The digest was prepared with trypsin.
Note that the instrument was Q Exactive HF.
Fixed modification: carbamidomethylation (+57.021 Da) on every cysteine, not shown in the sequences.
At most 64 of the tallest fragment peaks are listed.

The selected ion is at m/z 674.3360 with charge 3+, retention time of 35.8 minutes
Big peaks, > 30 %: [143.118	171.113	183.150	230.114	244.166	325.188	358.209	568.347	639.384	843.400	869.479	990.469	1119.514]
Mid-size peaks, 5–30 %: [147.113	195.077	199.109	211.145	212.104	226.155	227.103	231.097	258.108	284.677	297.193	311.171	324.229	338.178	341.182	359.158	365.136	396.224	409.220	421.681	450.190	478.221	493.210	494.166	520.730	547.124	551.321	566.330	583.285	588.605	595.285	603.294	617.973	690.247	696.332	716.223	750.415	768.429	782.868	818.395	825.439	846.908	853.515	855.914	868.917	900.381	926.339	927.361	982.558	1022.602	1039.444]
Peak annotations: 143.118 a2+; 147.113 y1+; 171.113 b2+; 183.150 internal PI-CO; 199.109 internal PE-CO; 211.145 internal PI; 212.104 internal NP; 226.155 y2-H2O+; 227.103 internal PE; 231.097 internal TE; 244.166 y2+; 284.677 y5++; 324.229 internal PIL; 325.188 internal PLN; 341.182 y3-NH3+; 358.209 y3+; 396.224 internal APLN; 551.321 y5-NH3+; 568.347 y5+; 639.384 y6+; 716.223 b6+; 750.415 y7-H2O+; 768.429 y7+; 868.917 y15-NH3++; 869.479 y8+; 982.558 y9+; 1039.444 b9+
Call: VAPEEHPILLTEAPLNPK, carrying an iron(III) ion in place of three protons (+52.911 Da) at an undetermined site
Conf.: high, 90%
Could also be: n/a
Measured neutral mass: 2019.986 Da